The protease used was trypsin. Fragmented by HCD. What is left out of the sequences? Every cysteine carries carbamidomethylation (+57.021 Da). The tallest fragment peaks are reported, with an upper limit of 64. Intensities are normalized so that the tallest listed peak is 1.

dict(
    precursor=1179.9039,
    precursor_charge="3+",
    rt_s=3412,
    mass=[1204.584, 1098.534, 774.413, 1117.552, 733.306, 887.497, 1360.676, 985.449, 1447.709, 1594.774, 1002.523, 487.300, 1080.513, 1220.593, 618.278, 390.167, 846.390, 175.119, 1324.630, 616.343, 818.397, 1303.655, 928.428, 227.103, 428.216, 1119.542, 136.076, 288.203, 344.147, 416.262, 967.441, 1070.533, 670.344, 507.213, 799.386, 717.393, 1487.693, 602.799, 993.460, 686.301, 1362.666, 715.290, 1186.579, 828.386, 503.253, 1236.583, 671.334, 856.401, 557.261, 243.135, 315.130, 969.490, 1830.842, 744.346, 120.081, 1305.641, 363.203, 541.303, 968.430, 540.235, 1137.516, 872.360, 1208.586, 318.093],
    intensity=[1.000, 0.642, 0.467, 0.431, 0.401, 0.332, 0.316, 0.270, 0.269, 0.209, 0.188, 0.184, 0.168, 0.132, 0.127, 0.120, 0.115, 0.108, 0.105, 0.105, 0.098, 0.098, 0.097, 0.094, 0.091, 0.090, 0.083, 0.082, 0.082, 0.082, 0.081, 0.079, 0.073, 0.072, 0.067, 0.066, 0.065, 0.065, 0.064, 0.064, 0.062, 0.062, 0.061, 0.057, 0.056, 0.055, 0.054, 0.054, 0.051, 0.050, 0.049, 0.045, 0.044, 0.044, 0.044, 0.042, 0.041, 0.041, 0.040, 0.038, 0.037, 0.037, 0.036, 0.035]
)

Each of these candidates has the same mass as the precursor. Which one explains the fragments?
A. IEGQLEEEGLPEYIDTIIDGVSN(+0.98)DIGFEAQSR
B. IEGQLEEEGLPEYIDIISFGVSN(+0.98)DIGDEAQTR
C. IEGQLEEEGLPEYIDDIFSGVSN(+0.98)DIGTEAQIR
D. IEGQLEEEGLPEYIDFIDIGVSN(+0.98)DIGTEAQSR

Candidate C. The number of matched b and y ions is 14 for A, 13 for B, 29 for C and 14 for D.

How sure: very strong, 99%
Identified fragments: 120.081 imm(F) | 136.076 imm(Y) | 175.119 y1+ | 227.103 int. PE | 243.135 b2+ | 288.203 y2+ | 315.130 int. EGQ | 318.093 int. SN(+0.98)D | 344.147 int. IDD | 390.167 int. PEY | 416.262 y3+ | 428.216 b4+ | 487.300 y4+ | 503.253 int. LPEY | 507.213 int. YIDD | 541.303 b5+ | 602.799 y11++ | 616.343 y5+ | 618.278 int. PEYID | 670.344 b6+ | 717.393 y6+ | 733.306 int. PEYIDD | 774.413 y7+ | 799.386 b7+ | 887.497 y8+ | 928.428 b8+ | 967.441 b9-H2O+ | 968.430 b9-NH3+ | 985.449 b9+ | 1002.523 y9+ | 1070.533 a10+ | 1098.534 b10+ | 1117.552 y10+ | 1186.579 y11-H2O+ | 1204.584 y11+ | 1220.593 y22++ | 1303.655 y12+ | 1305.641 y24++ | 1324.630 b12+ | 1360.676 y13+ | 1447.709 y14+ | 1487.693 b13+ | 1594.774 y15+ | 1830.842 b16+